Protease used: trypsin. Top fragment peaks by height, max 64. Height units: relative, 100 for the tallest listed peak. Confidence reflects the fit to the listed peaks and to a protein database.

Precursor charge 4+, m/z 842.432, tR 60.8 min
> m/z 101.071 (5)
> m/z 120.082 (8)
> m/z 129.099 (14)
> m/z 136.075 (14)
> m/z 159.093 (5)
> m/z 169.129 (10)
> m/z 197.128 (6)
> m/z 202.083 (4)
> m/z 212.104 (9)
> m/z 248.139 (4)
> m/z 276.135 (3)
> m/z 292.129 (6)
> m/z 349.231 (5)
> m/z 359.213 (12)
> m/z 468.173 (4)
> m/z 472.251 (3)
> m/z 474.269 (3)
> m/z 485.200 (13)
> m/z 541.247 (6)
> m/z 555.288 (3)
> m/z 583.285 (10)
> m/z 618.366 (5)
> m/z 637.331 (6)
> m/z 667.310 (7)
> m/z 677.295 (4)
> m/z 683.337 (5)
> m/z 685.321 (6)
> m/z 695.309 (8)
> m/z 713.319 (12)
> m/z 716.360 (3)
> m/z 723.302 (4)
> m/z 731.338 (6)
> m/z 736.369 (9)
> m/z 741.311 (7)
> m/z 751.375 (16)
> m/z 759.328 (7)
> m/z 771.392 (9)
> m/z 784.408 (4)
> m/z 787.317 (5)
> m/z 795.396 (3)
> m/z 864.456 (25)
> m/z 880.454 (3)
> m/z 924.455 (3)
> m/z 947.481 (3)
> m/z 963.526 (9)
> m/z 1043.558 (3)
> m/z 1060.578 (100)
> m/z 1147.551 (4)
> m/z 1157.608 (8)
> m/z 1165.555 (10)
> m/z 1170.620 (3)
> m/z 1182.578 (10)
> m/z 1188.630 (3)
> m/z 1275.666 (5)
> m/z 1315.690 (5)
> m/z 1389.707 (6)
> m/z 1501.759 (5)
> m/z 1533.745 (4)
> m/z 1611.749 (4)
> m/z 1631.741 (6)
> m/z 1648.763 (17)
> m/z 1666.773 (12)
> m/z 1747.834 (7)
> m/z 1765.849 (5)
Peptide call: QFTLKDFSTNPNSADVVLNSQPVLNYDALR [99%]
Matched intensity: 62%
Backbone bonds with an ion: 15 of 29
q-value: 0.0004
Measured neutral mass: 3365.699 Da
Order not shown by the fragments: Q1-F2, T3-K5, D6-F7, S8-N10, P11-D15, V17-L18, D27-R30
Fragment ions:
> m/z 101.071 (5) (a1)
> m/z 120.082 (8) (F immonium)
> m/z 129.099 (14) (?)
> m/z 136.075 (14) (Y immonium)
> m/z 159.093 (5) (?)
> m/z 169.129 (10) (?)
> m/z 197.128 (6) (internal PV)
> m/z 202.083 (4) (internal NS)
> m/z 212.104 (9) (internal NP)
> m/z 248.139 (4) (a2)
> m/z 276.135 (3) (b2)
> m/z 292.129 (6) (?)
> m/z 349.231 (5) (?)
> m/z 359.213 (12) (?)
> m/z 468.173 (4) (?)
> m/z 472.251 (3) (b4-18)
> m/z 474.269 (3) (y4)
> m/z 485.200 (13) (internal PNSAD)
> m/z 541.247 (6) (?)
> m/z 555.288 (3) (?)
> m/z 583.285 (10) (b10-17^2+)
> m/z 618.366 (5) (b5)
> m/z 637.331 (6) (y5)
> m/z 667.310 (7) (?)
> m/z 677.295 (4) (?)
> m/z 683.337 (5) (?)
> m/z 685.321 (6) (?)
> m/z 695.309 (8) (?)
> m/z 713.319 (12) (?)
> m/z 716.360 (3) (b6-17)
> m/z 723.302 (4) (?)
> m/z 731.338 (6) (?)
> m/z 736.369 (9) (?)
> m/z 741.311 (7) (?)
> m/z 751.375 (16) (y6)
> m/z 759.328 (7) (?)
> m/z 771.392 (9) (?)
> m/z 784.408 (4) (?)
> m/z 787.317 (5) (?)
> m/z 795.396 (3) (?)
> m/z 864.456 (25) (y7)
> m/z 880.454 (3) (b7)
> m/z 924.455 (3) (?)
> m/z 947.481 (3) (?)
> m/z 963.526 (9) (y8)
> m/z 1043.558 (3) (y9-17)
> m/z 1060.578 (100) (y9)
> m/z 1147.551 (4) (?)
> m/z 1157.608 (8) (?)
> m/z 1165.555 (10) (b10-17)
> m/z 1170.620 (3) (y10-18)
> m/z 1182.578 (10) (b10)
> m/z 1188.630 (3) (y10)
> m/z 1275.666 (5) (y11)
> m/z 1315.690 (5) (?)
> m/z 1389.707 (6) (y12)
> m/z 1501.759 (5) (?)
> m/z 1533.745 (4) (b14-18)
> m/z 1611.749 (4) (?)
> m/z 1631.741 (6) (?)
> m/z 1648.763 (17) (b15-18)
> m/z 1666.773 (12) (b15)
> m/z 1747.834 (7) (b16-18)
> m/z 1765.849 (5) (b16)